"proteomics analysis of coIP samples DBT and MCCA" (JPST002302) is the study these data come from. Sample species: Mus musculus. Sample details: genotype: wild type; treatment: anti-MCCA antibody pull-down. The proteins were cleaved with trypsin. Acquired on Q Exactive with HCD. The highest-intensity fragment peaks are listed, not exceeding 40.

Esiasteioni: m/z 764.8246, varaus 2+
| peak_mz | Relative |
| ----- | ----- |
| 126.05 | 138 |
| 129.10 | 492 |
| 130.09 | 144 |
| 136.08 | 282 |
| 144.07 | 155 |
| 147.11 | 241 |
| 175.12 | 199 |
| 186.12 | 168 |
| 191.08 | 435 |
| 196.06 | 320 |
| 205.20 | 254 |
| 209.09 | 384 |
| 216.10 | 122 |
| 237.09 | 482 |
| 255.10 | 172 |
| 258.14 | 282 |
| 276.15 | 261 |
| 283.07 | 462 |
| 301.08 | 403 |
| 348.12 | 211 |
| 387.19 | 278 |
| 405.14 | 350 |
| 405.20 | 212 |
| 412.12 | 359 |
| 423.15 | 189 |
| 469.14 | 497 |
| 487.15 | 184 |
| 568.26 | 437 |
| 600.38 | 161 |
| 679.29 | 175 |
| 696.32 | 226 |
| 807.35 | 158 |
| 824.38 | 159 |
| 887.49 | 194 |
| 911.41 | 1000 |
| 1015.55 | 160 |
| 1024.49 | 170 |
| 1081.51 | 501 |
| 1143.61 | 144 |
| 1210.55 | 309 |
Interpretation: (+42.01)-EM(+15.99)EGLSQQYEEK
Reliability: leaning
Observed mass: 1527.635 Da
Identified fragments: 129.10 is y1-H2O | 130.09 is y1-NH3 | 136.08 is Y immonium | 144.07 is a1 | 147.11 is y1 | 216.10 is internal-SQ | 255.10 is b2-CH4SO | 258.14 is y2-H2O | 276.15 is y2 | 301.08 is b2-H2O | 387.19 is y3-H2O | 405.20 is y3 | 487.15 is b4-H2O | 568.26 is y4 | 696.32 is y5 | 807.35 is y6-NH3 | 824.38 is y6 | 911.41 is y7 | 1024.49 is y8 | 1081.51 is y9 | 1210.55 is y10